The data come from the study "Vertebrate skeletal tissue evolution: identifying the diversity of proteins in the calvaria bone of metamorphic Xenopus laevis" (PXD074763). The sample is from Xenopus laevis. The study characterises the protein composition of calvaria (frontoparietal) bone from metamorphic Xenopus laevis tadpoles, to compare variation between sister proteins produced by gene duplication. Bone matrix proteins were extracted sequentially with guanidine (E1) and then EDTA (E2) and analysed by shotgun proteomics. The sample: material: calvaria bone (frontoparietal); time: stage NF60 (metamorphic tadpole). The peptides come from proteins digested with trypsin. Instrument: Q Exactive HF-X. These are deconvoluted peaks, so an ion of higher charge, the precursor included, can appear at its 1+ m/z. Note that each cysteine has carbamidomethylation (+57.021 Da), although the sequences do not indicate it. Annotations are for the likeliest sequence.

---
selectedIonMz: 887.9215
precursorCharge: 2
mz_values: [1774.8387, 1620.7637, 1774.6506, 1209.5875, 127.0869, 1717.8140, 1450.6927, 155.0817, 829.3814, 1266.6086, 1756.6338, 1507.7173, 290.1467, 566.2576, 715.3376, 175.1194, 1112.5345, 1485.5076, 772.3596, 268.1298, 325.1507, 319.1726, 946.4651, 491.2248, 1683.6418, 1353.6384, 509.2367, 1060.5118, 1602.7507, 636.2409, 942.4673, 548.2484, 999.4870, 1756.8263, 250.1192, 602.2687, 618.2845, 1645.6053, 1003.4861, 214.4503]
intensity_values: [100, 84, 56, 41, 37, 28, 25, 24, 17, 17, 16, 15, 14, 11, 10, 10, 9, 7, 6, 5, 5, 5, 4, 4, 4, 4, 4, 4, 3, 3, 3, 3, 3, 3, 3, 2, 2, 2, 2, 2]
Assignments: 127.0869 (a2); 155.0817 (b2); 175.1194 (y1); 250.1192 (b3-H2O); 268.1298 (b3); 319.1726 (y3); 325.1507 (b4); 491.2248 (b6-H2O); 509.2367 (b6); 548.2484 (b7-H2O); 566.2576 (b7); 618.2845 (y6); 715.3376 (y7); 772.3596 (y8); 829.3814 (y9); 942.4673 (y10); 946.4651 (b11); 999.4870 (y11); 1003.4861 (b12); 1060.5118 (b13); 1112.5345 (y12); 1209.5875 (y13); 1266.6086 (y14); 1353.6384 (y15); 1450.6927 (y16); 1507.7173 (y17); 1602.7507 (y18-H2O); 1620.7637 (y18); 1717.8140 (y19); 1774.8387 (p)
Ranking: {"GPP(ox)GPSGPP(ox)GLGGPP(ox)GESGR": "75%"}
Observed mass: 1773.828 Da